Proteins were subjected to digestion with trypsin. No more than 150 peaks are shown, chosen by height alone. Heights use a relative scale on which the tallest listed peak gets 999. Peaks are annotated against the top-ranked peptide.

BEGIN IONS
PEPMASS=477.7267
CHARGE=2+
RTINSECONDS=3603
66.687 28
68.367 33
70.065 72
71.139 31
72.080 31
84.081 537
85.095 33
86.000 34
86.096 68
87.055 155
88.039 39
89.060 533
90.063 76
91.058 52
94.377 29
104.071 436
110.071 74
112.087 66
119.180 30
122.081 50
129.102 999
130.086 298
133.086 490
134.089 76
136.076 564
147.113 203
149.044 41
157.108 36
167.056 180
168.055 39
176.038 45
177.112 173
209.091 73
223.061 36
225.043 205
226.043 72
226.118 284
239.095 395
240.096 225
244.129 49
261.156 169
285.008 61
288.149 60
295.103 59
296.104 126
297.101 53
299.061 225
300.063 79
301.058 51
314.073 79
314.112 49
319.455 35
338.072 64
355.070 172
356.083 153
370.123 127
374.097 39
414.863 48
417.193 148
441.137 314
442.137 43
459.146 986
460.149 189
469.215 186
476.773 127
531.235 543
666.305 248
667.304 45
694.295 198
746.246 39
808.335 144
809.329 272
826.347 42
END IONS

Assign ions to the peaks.
- imm. K-NH3, 84.08
- imm. N, 87.06
- imm. R-NH3, 112.09
- y1-H2O, 129.10
- y1-NH3, 130.09
- imm. Y, 136.08
- y1, 147.11
- y2-NH3, 244.13
- y2, 261.16
- b2, 288.15
- b3, 417.19
- precursor-NH3++, 469.22
- b4, 531.24
- a5, 666.31
- a5 M+1, 667.30
- b5, 694.30
- b6, 808.34

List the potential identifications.
  RMENYNK - almost certain, 98%

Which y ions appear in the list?
y1 and y2.

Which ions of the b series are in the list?
b2, b3, b4, b5 and b6.

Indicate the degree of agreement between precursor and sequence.
The computed m/z is 477.7267; the error is therefore -0.1 ppm.

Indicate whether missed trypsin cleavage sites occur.
Missed cleavage count: 1; located after R1.